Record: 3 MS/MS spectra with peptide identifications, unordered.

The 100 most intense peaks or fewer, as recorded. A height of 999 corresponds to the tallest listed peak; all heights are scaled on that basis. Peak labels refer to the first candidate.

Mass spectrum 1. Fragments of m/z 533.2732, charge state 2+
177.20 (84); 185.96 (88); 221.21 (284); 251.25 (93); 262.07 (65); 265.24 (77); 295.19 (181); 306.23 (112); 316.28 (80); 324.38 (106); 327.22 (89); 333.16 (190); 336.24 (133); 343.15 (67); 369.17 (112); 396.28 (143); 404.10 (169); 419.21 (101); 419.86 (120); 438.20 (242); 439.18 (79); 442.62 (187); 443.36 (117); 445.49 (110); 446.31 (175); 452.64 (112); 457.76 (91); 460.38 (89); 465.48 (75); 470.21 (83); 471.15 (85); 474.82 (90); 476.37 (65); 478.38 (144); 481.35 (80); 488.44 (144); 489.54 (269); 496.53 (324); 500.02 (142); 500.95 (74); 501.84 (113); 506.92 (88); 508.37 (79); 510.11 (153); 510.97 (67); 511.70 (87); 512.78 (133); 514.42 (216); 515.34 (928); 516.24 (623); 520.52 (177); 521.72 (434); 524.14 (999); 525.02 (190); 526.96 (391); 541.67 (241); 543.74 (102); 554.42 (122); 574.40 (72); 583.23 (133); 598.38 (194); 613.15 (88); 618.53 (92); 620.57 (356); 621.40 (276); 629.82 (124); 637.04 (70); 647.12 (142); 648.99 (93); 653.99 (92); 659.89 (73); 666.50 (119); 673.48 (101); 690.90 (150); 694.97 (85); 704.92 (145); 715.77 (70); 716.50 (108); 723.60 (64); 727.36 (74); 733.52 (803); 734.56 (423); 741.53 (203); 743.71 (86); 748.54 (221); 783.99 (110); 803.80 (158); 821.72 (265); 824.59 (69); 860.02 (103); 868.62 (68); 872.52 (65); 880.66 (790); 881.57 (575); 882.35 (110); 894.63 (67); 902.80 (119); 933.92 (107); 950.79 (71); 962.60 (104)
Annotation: 316.28 is b3-NH3 or y2-NH3 | 333.16 is b3 or y2 | 446.31 is b4 | 476.37 is y8++ | 515.34 is b5-H2O | 524.14 is precursor-H2O++ | 620.57 is y5 | 716.50 is b7-NH3 or y6-NH3 | 733.52 is y6 | 734.56 is y6 isotope | 880.66 is y7 | 881.57 is y7 isotope
ID: NAFISEAWK
Certainty: 95%
Next best: none
Modified residues: none

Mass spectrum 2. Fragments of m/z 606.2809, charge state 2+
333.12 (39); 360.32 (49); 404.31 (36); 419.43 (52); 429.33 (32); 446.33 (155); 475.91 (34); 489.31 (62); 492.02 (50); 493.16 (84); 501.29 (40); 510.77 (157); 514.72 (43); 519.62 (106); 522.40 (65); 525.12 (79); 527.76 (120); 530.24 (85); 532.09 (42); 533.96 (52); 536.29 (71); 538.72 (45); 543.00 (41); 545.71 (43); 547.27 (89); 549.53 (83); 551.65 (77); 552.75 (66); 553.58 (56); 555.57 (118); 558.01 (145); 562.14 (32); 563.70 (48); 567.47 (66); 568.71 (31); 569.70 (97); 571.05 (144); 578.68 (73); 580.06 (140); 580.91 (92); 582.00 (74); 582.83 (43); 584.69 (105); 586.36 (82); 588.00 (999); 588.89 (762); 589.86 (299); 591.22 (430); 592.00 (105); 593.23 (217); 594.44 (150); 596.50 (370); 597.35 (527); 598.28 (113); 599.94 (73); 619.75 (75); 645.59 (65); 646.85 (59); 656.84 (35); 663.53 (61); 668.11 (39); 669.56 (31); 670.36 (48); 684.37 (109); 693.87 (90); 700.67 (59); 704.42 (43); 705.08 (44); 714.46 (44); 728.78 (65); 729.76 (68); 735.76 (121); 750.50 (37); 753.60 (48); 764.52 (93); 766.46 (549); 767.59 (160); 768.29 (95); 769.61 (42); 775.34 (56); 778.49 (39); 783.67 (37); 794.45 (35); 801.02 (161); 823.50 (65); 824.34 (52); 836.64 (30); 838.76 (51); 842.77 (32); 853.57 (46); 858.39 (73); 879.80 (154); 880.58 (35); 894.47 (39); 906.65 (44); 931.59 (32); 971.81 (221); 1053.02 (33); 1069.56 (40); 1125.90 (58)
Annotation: 333.12 is b4 | 446.33 is b5 | 519.62 is y10++ | 593.23 is b6 | 597.35 is precursor-H2O++ | 704.42 is b7-H2O | 766.46 is y7 | 767.59 is y7 isotope
ID: SSSAIFENGGDK
Certainty: 95%
Next best: none
Modified residues: none
Protein: Carbonic anhydrase (SELMODRAFT_147542, D8RJ33)
Position in protein: 48-59

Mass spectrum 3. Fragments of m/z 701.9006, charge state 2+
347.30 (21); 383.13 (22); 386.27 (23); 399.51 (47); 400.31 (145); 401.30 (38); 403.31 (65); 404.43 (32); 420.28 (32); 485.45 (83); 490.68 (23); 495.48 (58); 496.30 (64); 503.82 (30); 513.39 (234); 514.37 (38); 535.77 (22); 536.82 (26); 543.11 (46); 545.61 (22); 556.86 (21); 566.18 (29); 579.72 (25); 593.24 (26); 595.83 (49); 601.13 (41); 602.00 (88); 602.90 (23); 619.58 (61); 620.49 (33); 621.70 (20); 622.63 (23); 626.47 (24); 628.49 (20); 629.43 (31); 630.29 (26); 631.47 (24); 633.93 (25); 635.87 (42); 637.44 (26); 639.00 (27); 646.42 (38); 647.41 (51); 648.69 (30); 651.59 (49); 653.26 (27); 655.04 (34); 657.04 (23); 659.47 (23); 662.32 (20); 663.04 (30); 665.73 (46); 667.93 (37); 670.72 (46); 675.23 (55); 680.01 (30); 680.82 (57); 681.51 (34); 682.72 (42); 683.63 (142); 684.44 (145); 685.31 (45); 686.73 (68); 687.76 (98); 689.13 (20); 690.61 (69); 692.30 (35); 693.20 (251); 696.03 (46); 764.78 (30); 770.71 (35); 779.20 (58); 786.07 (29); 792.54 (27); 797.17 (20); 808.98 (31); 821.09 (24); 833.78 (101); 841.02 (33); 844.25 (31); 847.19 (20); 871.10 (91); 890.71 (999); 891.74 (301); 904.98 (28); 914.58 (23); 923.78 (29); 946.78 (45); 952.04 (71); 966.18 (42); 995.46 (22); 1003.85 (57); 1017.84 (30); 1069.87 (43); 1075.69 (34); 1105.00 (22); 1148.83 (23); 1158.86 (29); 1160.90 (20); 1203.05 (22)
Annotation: 347.30 is y3 | 400.31 is b4 | 401.30 is b4 isotope | 485.45 is a5 | 495.48 is b5-H2O | 496.30 is b5-NH3 | 513.39 is b5 | 514.37 is b5 isotope | 602.00 is y11++ | 628.49 is y6-H2O | 646.42 is y6 | 693.20 is precursor-H2O++ | 890.71 is y8 | 891.74 is y8 isotope
ID: LSQAIPFELGSLK
Certainty: 95%
Next best: none
Modified residues: none

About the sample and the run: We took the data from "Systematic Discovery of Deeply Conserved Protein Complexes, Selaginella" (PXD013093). Source species: Selaginella moellendorffii. Experimental condition: run type: fraction series; material: green tissue; extract: native protein extract, size exclusion chromatography; fraction: SEC fraction 40. The digestion used trypsin. The measurements were made on Orbitrap Fusion Lumos. Fragment m/z values are accurate only to about 0.5.